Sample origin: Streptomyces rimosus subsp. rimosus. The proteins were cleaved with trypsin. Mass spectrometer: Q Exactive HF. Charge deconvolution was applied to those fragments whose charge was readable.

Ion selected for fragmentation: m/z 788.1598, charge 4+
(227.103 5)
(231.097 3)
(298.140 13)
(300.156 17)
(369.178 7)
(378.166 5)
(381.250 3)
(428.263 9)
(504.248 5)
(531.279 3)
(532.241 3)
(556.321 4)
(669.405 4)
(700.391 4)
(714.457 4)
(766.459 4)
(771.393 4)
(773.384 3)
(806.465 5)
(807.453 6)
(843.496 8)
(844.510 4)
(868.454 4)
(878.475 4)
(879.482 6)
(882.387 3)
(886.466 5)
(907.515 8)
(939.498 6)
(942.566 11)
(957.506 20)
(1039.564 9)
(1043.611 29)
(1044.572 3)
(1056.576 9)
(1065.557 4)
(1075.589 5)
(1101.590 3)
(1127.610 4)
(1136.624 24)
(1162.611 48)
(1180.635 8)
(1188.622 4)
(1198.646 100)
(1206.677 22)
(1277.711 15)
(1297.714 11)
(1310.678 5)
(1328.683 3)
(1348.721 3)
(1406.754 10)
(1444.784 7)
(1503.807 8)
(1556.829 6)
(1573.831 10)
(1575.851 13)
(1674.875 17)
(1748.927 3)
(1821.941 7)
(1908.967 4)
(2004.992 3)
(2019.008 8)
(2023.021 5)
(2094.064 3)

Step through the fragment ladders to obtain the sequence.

Precursor: m/z 788.1598; charge: 4+; neutral mass: 3148.610 Da.

Series: y; read from: C-terminus; start: water plus a proton (19.018):
y(n) 428.263: +409.245 = a gap that this step does not resolve
y(n) 556.321: +128.058 = Q
y(n) 669.405: +113.084 = L/I
y(n) 806.465: +137.060 = H
y(n) 907.515: +101.050 = T
y(n) 1044.572: +137.057 = H
y(n) 1101.590: +57.018 = G
y(n) 1198.646: +97.056 = P
y(n) 1297.714: +99.068 = V
y(n) 1444.784: +147.070 = F
y(n) 1573.831: +129.047 = E
y(n) 1674.875: +101.044 = T
y(n) 1821.941: +147.066 = F
y(n) 1908.967: +87.026 = S
y(n) 2023.021: +114.054 = N
y(n) 2094.064: +71.043 = A
Last y -> MH+ (whole peptide): 1055.55 = a gap that this step does not resolve

b series, read from the N-terminus, starting from a proton (1.007):
b(n) 773.384: +772.377 = a gap that this step does not resolve
b(n) 886.466: +113.082 = L/I
b(n) 957.506: +71.040 = A
b(n) 1056.576: +99.070 = V
b(n) 1127.610: +71.034 = A
b(n) 1328.683: +201.073 = a gap (could be N + S, in either order)

What the steps support is [772.377 Da]LAVANSFTEFVPGHTHLQ[409.245 Da]; they leave the rest open. Read L as L or I.

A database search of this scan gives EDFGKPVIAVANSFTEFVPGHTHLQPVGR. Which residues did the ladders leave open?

- EDFGKPV: calculated 772.376, observed 772.377
- PVGR: calculated 409.244, observed 409.245
Its calculated mass is 3148.609 Da, and the precursor gives 3148.610.

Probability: 99%
Matched peaks: 231.097 -> int(TE), 378.166 -> int(FTE), 381.250 -> int(PVIA), 428.263 -> y4, 556.321 -> y5, 669.405 -> y6, 773.384 -> b7, 806.465 -> y7, 868.454 -> b8-18, 886.466 -> b8, 907.515 -> y8, 939.498 -> b9-18, 957.506 -> b9, 1044.572 -> y9, 1056.576 -> b10, 1101.590 -> y10, 1127.610 -> b11, 1180.635 -> y11-18, 1198.646 -> y11, 1297.714 -> y12, 1310.678 -> b13-18, 1328.683 -> b13, 1444.784 -> y13, 1573.831 -> y14, 1674.875 -> y15, 1821.941 -> y16, 1908.967 -> y17, 2004.992 -> y18-18, 2023.021 -> y18, 2094.064 -> y19